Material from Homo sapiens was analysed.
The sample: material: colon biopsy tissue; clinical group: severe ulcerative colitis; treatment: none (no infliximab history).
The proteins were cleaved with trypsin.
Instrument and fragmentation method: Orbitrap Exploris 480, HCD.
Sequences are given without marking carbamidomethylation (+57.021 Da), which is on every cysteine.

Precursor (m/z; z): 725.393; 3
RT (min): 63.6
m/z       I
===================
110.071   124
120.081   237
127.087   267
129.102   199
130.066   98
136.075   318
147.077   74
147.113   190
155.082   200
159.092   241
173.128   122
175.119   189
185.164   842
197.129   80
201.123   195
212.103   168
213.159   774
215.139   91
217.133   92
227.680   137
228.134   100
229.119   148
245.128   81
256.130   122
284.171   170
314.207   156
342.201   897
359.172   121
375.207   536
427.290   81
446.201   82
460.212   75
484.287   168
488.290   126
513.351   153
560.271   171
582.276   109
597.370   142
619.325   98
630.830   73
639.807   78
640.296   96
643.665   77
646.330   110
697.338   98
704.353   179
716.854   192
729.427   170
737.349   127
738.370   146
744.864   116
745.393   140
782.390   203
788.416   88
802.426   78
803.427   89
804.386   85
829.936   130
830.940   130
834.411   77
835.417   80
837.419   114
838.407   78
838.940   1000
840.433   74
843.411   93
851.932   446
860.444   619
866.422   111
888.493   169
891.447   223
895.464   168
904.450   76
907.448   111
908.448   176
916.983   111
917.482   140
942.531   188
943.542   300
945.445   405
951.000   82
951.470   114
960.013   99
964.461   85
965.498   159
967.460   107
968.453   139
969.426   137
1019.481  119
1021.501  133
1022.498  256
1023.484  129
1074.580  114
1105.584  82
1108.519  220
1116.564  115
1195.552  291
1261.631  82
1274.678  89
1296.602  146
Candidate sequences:
1) IVEIPFNSTNK(carb)YQLSIHK	80%
2) something else	20%
Precursor neutral mass: 2173.157 Da
Peak assignments: 110.071 -> H immonium, 120.081 -> F immonium, 129.102 -> y1-H2O, 136.075 -> Y immonium, 147.113 -> y1, 185.164 -> a2, 213.159 -> b2, 284.171 -> y2, 314.207 -> a3, 342.201 -> b3, 359.172 -> PFN internal, 446.201 -> PFNS internal, 484.287 -> y4, 597.370 -> y5, 716.854 -> b12-NH3²⁺, 851.932 -> y14-NH3²⁺, 860.444 -> y14²⁺, 888.493 -> y7, 916.983 -> y15²⁺, 917.482 -> y15²⁺ M+1, 1274.678 -> y10